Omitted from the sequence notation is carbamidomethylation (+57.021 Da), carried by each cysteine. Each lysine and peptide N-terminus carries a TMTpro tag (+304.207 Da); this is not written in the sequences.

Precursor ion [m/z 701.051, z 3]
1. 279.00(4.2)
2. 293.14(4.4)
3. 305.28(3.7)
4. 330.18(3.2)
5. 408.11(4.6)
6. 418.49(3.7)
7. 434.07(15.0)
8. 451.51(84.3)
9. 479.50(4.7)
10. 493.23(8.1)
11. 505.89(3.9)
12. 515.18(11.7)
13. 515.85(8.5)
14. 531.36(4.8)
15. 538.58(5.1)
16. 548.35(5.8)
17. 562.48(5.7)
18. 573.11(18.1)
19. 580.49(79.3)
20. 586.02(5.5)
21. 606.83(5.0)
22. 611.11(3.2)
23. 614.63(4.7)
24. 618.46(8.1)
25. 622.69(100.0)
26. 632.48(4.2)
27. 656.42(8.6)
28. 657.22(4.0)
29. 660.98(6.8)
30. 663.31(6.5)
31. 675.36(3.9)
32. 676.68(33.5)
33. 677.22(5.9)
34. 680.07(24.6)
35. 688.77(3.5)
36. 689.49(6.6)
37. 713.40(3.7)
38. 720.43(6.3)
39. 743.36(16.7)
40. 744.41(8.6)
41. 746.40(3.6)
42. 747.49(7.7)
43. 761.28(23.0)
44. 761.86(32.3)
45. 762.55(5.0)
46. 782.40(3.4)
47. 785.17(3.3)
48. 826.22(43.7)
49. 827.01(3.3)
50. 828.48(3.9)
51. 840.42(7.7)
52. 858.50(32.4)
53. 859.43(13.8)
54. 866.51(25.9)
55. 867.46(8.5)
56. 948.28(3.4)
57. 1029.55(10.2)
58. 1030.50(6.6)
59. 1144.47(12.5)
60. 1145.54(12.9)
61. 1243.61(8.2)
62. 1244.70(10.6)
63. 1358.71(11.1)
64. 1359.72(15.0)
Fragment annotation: 418.49 [b1]; 451.51 [y1]; 479.50 [y5^2+]; 515.18 [b6^2+]; 531.36 [b2]; 562.48 [y2-18]; 573.11 [b7^2+]; 580.49 [y2]; 618.46 [y7^2+]; 622.69 [b8^2+]; 632.48 [b3]; 680.07 [b9^2+]; 743.36 [y3]; 744.41 [y3 iso1]; 761.86 [b10^2+]; 826.22 [b11^2+]; 840.42 [y4-18]; 858.50 [y4]; 859.43 [y4 iso1]; 866.51 [b5]; 867.46 [b5 iso1]; 1029.55 [b6]; 1030.50 [b6 iso1]; 1144.47 [b7]; 1243.61 [b8]; 1358.71 [b9]
ID: LLTAYYDVDYEK, very strong, 99%
PTMs: only the fixed ones; Calculated mass: 2100.1276 Da; Explained intensity: 69%; Bonds covered: 10 of 11; From protein: Protein disulfide-isomerase A3 (Pdia3, P27773); Residues: 260-271; Taxon: Mus musculus; Measured neutral mass: 2100.131 Da; Cleavage: one end was not made by the enzyme; Order taken from the database: A4-Y5

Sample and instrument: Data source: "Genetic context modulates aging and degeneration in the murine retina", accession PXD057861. The biological source of the sample is Mus musculus. Recorded for this sample: material: retina; mixed conditions: nine mouse strains at 4, 12 and 18 months, both sexes, plus pooled carrier channel. Protease for the digest: trypsin. Instrument = Orbitrap Eclipse; fragmentation = CID. Fragments were measured at unit resolution, so match them within 0.5 m/z.